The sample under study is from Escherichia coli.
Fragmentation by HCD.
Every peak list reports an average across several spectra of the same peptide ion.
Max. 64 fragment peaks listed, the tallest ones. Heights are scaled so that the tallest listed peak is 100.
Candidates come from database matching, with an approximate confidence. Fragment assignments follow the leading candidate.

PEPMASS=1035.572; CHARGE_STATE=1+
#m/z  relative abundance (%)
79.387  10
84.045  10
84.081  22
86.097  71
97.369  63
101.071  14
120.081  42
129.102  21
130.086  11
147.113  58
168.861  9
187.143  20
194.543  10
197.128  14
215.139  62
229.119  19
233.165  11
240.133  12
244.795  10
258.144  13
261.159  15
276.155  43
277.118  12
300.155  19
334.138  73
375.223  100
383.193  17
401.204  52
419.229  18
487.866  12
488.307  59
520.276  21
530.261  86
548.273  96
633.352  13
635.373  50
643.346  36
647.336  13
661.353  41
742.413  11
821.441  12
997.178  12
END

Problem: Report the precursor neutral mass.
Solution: 1034.565 Da, the result of (m/z minus 1.00728) times 1.

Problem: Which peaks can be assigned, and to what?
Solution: y1 +K 147.113 | y2 +E 276.155 | y3 +V 375.223 | y4 +I 488.307 | y5 +F 635.373 | y7 +GE 821.441 | b2 +TL 215.139 | b4 +GE 401.204 | b5 +F 548.273 | b6 +I 661.353 | y1-H2O 129.102 | y2-H2O 258.144 | b4-H2O 383.193 | b5-H2O 530.261 | b6-H2O 643.346 | b7-H2O 742.413 | a2 187.143 | a5 520.276 | a6 633.352 | VE internal 229.119 | FI-CO internal 233.165 | FI internal 261.159 | EF internal 277.118 | LGE internal 300.155 | GEF internal 334.138 | imm. E-H2O 84.045 | imm. K-NH3 84.081 | imm. L/I 86.097 | imm. F 120.081

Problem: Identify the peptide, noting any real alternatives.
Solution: {"TLGEFIVEK": "high"}

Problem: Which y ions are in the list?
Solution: y1, y2, y3, y4, y5 and y7.